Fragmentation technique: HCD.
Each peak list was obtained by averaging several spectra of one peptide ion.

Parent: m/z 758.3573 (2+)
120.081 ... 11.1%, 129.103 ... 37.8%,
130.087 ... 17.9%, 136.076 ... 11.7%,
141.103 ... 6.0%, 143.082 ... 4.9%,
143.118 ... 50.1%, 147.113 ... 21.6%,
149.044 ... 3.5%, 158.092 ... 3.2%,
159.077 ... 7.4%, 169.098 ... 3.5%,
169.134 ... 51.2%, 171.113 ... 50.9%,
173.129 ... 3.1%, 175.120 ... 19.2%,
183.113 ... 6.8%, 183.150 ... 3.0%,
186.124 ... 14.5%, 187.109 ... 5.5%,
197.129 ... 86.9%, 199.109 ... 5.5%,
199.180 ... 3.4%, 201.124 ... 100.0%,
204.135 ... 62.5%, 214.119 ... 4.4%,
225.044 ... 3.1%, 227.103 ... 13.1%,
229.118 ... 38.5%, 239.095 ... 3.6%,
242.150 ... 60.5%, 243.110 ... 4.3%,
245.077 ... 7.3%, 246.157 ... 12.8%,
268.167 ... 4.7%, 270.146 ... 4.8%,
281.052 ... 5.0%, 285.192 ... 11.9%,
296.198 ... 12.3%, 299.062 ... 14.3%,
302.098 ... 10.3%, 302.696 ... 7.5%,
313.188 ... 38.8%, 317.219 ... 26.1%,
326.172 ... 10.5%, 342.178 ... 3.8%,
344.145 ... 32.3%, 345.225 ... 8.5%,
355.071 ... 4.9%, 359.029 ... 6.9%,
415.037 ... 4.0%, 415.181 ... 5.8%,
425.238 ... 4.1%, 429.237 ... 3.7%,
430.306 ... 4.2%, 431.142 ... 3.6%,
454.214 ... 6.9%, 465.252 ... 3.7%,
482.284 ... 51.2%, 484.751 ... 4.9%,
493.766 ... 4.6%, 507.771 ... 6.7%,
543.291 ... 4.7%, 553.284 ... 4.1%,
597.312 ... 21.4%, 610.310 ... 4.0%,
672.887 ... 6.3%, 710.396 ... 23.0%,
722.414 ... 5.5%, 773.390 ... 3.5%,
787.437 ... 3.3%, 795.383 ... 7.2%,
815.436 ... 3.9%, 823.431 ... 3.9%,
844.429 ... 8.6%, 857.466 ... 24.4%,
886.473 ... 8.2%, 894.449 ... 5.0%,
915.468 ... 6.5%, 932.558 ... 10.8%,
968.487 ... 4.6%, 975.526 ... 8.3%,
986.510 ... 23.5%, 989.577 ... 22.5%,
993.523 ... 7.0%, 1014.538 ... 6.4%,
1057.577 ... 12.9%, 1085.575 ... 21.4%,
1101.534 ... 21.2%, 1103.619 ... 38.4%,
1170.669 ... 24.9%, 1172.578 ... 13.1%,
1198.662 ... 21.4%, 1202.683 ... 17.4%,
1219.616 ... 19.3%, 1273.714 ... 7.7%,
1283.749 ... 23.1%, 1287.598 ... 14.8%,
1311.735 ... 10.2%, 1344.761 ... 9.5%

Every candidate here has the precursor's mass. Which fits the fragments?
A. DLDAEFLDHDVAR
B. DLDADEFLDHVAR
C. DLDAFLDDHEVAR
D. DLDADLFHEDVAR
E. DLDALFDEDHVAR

B, which is DLDADEFLDHVAR.

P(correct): 0.99
Peak annotations:
y1	175.12
y2	246.16
y3	345.23
y4	482.28
y5	597.31
y6	710.40
y7	857.47
y7^2	429.24
y8	986.51
y9	1101.53
y10	1172.58
y11	1287.60
b2	229.12
b3	344.15
b4	415.18
y1-NH3	158.09
y8-H2O	968.49
y8-H2O^2	484.75
a2	201.12
int DAD	302.10
int DADE	431.14
int LDHV	465.25
immonium F	120.08